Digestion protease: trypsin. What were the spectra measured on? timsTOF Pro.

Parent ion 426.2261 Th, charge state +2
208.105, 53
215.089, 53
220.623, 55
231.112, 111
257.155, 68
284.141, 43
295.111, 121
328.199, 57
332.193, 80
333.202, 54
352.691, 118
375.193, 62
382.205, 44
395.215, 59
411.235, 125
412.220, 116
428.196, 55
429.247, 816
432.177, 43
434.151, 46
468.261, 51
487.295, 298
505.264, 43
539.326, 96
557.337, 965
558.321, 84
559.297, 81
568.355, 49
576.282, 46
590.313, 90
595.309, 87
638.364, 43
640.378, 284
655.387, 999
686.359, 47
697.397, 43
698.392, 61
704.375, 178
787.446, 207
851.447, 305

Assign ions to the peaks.
y3 = 332.193, y4 = 429.247, y5 = 557.337, y6 = 704.375, y6^2+ = 352.691, b2 = 295.111, y4-18 = 411.235, y4-17 = 412.220, y6-64 = 640.378, b2-64 = 231.112, a3 = 395.215, precursor = 851.447

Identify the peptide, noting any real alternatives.
FM[Oxidation]KPGQK
Estimated confidence: 99%

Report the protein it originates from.
Multidrug resistance efflux pump (CCNA_02174, A0A0H3CA08), residues 308 to 314.